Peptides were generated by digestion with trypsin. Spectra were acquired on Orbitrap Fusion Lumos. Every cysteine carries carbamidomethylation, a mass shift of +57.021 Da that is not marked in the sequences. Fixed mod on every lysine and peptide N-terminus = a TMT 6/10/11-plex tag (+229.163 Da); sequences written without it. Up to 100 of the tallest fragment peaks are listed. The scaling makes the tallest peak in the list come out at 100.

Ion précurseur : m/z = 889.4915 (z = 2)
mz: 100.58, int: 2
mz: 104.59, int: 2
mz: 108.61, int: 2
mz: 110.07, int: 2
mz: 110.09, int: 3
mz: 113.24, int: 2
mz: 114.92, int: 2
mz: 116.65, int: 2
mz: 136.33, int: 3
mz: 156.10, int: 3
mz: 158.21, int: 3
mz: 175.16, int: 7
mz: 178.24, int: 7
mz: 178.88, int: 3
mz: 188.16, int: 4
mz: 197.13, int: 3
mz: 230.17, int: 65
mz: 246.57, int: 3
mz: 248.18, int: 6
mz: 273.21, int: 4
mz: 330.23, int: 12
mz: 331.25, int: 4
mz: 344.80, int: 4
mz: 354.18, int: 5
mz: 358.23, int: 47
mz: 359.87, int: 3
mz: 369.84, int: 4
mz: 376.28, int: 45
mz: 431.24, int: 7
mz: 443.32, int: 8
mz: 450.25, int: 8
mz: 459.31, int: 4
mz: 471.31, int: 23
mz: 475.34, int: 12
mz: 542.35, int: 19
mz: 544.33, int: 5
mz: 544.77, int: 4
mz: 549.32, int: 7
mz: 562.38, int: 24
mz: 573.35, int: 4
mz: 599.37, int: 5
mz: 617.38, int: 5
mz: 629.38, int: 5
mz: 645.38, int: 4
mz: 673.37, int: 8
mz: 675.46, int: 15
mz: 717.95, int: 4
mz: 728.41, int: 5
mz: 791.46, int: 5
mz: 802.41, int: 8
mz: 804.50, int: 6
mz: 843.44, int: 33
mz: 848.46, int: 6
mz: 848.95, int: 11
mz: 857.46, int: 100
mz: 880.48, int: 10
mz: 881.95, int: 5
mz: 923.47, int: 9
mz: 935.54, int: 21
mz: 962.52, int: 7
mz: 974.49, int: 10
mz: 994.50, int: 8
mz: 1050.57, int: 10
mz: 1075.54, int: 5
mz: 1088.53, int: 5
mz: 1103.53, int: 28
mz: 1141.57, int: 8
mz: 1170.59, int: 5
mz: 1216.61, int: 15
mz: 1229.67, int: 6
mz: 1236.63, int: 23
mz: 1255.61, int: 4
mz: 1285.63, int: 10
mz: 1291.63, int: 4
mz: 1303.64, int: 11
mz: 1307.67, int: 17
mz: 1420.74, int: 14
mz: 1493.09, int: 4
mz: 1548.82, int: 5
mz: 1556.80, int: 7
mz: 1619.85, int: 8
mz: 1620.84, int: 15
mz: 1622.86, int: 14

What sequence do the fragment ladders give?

The uncharged mass of the precursor at m/z 889.4915 (2+) is 1776.968 Da.

y fragments, read from the C-terminus, starting with one water and one proton (19.018):
y1 376.28: +357.26 = K(+229.16)
y2 475.34: +99.06 = V
y3 562.38: +87.04 = S
y4 675.46: +113.08 = L/I
y5 804.50: +129.04 = E
y6 935.54: +131.04 = M
y7 1050.57: +115.03 = D
y ion 1236.63: +186.06 = possibly W, or A + D, or E + G (order not shown)
y ion 1307.67: +71.04 = A
y ion 1420.74: +113.07 = L/I
From the final y ion to the whole peptide (MH+): 357.24 = Q with the terminal +229.16

b ladder as read from the N-terminus, with a proton (1.007) as the base:
b1 358.23: +357.22 = Q with the terminal +229.16
b2 471.31: +113.08 = L/I
b3 542.35: +71.04 = A
b4 599.37: +57.02 = G
b5 728.41: +129.04 = E
b6 843.44: +115.03 = D
b7 974.49: +131.05 = M
b8 1103.53: +129.04 = E
b9 1216.61: +113.08 = L/I
b10 1303.64: +87.03 = S
Delta mass, final b ion to full peptide (MH+ minus water): 456.33 = possibly K(+229.16) + V (order not shown)

Sequence matched: QLAGEDMEISVK (theoretical mass 1776.970 Da). Caveat: nothing in these steps tells L from I.

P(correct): 99%
Peak annotations: 230.17 = intact tag; 330.23 = a1; 358.23 = b1; 376.28 = y1; 443.32 = a2; 471.31 = b2; 475.34 = y2; 542.35 = b3; 562.38 = y3; 599.37 = b4; 675.46 = y4; 728.41 = b5; 804.50 = y5; 843.44 = b6; 880.48 = p-H2O²⁺; 935.54 = y6; 974.49 = b7; 1050.57 = y7; 1075.54 = a8; 1103.53 = b8; 1216.61 = b9; 1236.63 = y9; 1285.63 = b10-H2O; 1303.64 = b10; 1307.67 = y10; 1420.74 = y11